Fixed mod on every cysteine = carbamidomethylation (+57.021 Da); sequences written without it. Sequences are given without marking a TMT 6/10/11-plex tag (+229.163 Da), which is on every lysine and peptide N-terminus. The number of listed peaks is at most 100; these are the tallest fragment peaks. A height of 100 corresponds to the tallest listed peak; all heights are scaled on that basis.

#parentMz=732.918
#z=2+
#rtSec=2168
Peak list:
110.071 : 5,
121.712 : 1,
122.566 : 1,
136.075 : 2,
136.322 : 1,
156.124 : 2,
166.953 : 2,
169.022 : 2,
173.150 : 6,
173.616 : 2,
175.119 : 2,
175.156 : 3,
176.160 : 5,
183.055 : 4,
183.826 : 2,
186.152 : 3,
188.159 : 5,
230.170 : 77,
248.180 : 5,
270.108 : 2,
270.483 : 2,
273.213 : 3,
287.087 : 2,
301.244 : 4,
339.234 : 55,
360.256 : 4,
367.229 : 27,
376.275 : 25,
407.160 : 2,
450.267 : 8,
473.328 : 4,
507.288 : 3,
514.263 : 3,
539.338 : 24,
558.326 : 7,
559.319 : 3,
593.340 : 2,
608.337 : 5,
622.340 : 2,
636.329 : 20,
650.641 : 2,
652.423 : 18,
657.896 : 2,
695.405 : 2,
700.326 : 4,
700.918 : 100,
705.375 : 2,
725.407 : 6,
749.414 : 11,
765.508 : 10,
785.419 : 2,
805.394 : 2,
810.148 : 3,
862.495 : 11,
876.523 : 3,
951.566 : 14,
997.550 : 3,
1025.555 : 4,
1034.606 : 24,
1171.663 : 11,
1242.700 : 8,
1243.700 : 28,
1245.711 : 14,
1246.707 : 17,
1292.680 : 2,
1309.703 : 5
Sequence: HM(ox)GEILYK
Reliability: 99%
Modified residues: oxidation on M2; Molecular formula: C61[13C]8H111N13[15N]2O17S; Intensity explained: 69%; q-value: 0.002; Measured neutral mass: 1463.821 Da; Peptide ends: one end was not made by the enzyme; Residues whose order the peaks leave open: G3-E4
Peak labels: 700.918 (precursor-64(2+)) | 230.170 (tag ion) | 339.234 (a1) | 367.229 (b1) | 376.275 (y1) | 539.338 (y2) | 1034.606 (y7-64) | 636.329 (b4-64) | 652.423 (y3) | 951.566 (y6) | 862.495 (b6-64) | 749.414 (b5-64) | 765.508 (y4) | 450.267 (b2-64) | 110.071 (imm(H)) | 700.326 (b4) | 1025.555 (b7-64) | 507.288 (b3-64) | 514.263 (b2) | 136.075 (imm(Y))

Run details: The study's record names Homo sapiens and Mus musculus. Recorded for this sample: method: TMT isobaric labelling, high pH reversed-phase fractionation, nanoLC-MS/MS DDA; fraction: fraction 3. The peptides result from digestion with trypsin. Fragmented by HCD.